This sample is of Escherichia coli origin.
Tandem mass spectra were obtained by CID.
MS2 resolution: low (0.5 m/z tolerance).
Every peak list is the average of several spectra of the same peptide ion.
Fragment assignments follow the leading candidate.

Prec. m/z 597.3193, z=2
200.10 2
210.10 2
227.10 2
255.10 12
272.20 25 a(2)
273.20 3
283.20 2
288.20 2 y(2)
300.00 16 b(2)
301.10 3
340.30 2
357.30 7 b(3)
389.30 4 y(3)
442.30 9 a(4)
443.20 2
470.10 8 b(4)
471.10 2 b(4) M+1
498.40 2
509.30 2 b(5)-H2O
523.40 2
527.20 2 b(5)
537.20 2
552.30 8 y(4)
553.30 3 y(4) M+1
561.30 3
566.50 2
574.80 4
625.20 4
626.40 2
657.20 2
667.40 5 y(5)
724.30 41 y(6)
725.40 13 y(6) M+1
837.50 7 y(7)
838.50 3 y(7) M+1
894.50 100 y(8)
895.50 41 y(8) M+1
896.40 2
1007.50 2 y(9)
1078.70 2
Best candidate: WIGIGDYTIR (99%)
Modified residues: none; Chemical formula: C56H84N14O15; Calculated mass: 1192.6241 Da; Intensity explained: 84%; Bond coverage: 8 of 9